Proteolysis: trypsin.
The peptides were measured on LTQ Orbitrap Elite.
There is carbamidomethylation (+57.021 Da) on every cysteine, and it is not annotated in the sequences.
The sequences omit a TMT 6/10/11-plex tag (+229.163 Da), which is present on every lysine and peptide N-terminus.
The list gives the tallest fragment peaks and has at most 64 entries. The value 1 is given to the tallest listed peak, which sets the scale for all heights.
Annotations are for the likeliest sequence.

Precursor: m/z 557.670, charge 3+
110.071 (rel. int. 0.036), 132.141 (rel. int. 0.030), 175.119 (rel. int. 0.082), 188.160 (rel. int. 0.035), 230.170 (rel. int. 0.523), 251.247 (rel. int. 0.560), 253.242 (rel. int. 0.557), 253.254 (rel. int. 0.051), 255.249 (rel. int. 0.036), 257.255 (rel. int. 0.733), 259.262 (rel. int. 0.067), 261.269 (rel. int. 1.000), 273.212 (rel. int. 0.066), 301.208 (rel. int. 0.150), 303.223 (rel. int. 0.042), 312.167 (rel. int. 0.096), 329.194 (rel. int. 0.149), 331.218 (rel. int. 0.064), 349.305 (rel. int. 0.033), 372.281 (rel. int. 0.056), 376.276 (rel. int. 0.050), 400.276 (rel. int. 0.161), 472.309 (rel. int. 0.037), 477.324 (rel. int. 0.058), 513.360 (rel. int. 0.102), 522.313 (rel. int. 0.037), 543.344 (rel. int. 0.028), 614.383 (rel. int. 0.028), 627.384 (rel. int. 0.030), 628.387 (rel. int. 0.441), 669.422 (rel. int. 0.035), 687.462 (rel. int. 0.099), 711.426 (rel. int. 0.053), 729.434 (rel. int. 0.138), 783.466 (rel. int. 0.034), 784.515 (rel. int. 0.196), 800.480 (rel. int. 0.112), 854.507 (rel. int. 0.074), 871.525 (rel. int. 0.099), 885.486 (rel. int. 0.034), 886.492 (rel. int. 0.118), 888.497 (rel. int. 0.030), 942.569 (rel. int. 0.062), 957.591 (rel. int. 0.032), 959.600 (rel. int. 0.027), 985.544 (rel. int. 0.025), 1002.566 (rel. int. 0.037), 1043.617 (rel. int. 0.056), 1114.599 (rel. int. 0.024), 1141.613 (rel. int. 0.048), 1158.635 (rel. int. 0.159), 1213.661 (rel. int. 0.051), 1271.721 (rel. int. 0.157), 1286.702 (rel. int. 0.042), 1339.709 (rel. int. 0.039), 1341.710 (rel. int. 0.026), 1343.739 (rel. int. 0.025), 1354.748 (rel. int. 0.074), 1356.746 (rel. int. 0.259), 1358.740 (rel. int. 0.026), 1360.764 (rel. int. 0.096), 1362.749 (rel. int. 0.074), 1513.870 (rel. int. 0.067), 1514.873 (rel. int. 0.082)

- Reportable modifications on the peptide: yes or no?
  Nope.

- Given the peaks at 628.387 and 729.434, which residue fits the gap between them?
  Taking the difference yields 101.047, in agreement with threonine (T), residue mass 101.048.

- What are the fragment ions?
  175.119 y(1)
230.170 cleaved tag
273.212 a(1)
301.208 b(1)
312.167 y(3)-NH3
329.194 y(3)
372.281 a(2)
400.276 b(2)
513.360 b(3)
522.313 y(8)++
543.344 ANK internal
614.383 AANK internal
628.387 b(4)
669.422 y(4)-NH3
711.426 b(5)-H2O
729.434 b(5)
783.466 y(5)-NH3
800.480 b(6)
854.507 y(6)-NH3
942.569 y(7)
985.544 b(8)
1043.617 y(8)
1141.613 y(9)-NH3
1158.635 y(9)
1271.721 y(10)

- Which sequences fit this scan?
  AVLDTAANKPGR (prob. 99%)